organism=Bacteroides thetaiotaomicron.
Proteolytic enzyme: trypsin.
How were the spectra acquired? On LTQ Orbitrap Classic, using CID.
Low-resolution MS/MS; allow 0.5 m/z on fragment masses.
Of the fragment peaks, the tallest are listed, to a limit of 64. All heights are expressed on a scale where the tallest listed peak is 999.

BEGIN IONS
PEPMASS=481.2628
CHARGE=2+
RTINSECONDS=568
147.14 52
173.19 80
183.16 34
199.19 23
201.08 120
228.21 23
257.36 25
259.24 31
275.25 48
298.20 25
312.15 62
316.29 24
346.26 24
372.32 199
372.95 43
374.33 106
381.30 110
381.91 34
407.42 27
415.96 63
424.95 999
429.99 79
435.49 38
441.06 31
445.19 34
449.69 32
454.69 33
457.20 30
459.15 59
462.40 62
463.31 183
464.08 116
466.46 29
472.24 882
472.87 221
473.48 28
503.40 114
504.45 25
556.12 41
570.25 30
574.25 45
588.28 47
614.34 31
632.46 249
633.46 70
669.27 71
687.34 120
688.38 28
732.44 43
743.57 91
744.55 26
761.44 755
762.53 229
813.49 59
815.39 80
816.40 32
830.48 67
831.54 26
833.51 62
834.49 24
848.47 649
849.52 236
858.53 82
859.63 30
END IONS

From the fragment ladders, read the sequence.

In neutral form, the 2+ precursor at m/z 481.2628 has a mass of 960.511 Da.

Start at 19.018 (water plus a proton) and follow the y series from the C-terminus:
y1 147.14: +128.12 = K/Q
y2 275.25: +128.11 = K/Q
y3 374.33: +99.08 = V
y4 503.40: +129.07 = E
y5 632.46: +129.06 = E
y6 761.44: +128.98 = E
y7 848.47: +87.03 = S
End of the y ladder to MH+: 113.05 = L/I

The b series is read from the N-terminus and starts from a proton (1.007):
b2 201.08: +200.07 = a gap that fits A + E, or C + P, or L/I + S, or T + V (order open)
b4 459.15: +258.07 = tentatively E + E
b5 588.28: +129.13 = E
b6 687.34: +99.06 = V
b7 815.39: +128.05 = K/Q
From the end of the b ladder to the whole peptide (MH+, less water): 128.12 = K/Q

Peptide: ISEEEVKK | calculated mass: 960.513 Da. Note that the steps do not separate L from I or K from Q.

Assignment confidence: high, 99%
Assignments: y7++ = 424.95 | parent-H2O++ = 472.24 | y6 = 761.44 | y7 = 848.47 | y5 = 632.46 | y7 isotope = 849.52 | y6 isotope = 762.53 | y6-H2O++ = 372.32 | b2 = 201.08 | b6 = 687.34 | y4 = 503.40 | y6++ = 381.30 | y3 = 374.33 | a2 = 173.19 | b7 = 815.39 | b6-H2O = 669.27 | y5 isotope = 633.46 | y7-H2O = 830.48 | b3-H2O = 312.15 | b4 = 459.15 | y1 = 147.14 | y2 = 275.25 | b5 = 588.28 | b2-H2O = 183.16 | b7 isotope = 816.40 | y5-H2O = 614.34 | b5-H2O = 570.25 | b6 isotope = 688.38 | y4 isotope = 504.45